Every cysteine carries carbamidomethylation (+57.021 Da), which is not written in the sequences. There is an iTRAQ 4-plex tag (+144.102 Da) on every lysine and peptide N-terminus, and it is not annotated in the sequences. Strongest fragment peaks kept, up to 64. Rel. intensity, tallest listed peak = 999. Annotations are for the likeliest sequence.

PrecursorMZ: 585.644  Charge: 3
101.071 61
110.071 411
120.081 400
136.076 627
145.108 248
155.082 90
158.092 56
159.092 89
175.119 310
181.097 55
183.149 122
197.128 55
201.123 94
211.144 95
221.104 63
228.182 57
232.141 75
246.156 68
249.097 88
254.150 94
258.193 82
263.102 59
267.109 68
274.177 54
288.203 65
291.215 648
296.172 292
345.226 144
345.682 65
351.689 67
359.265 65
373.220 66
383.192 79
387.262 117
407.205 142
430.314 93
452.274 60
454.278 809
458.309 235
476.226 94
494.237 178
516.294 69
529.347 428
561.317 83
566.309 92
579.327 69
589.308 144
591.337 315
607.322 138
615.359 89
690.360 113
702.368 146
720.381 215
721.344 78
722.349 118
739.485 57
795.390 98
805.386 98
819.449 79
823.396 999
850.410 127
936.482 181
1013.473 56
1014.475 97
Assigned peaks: 291.215 = y1 +K; 454.278 = y2 +Y; 591.337 = y3 +H; 296.172 = y3²⁺; 720.381 = y4 +E; 819.449 = y5 +V; 407.205 = b2 +FD; 494.237 = b3 +S; 607.322 = b4 +L; 823.396 = b6 +TD; 936.482 = b7 +L; 702.368 = y4-H2O; 351.689 = y4-H2O²⁺; 476.226 = b3-H2O; 589.308 = b4-H2O; 690.360 = b5-H2O; 805.386 = b6-H2O; 579.327 = a4; 201.123 = internal SL; 249.097 = internal EH-H2O; 267.109 = internal EH; 110.071 = imm. H; 120.081 = imm. F; 136.076 = imm. Y; 145.108 = whole tag
Proposed peptide: FDSLTDLVEHYK
Confidence: 99%
Mods: only the fixed ones
Calculated mass: 1753.9130 Da
Explained intensity: 63%
Backbone bonds with an ion: 9 of 11
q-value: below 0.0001
Organism: Mus musculus
Measured neutral mass: 1753.910 Da
Residues the ladder does not order: F1-D2, T5-D6

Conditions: Species sampled: Mus musculus. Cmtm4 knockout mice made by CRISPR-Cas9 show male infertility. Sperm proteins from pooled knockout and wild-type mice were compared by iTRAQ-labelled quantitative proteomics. Recorded for this sample: material: sperm; itraq mix: Cmtm4 knockout and wild type. The proteins underwent trypsin digestion. The mass spectrometer used for acquisition was Q Exactive.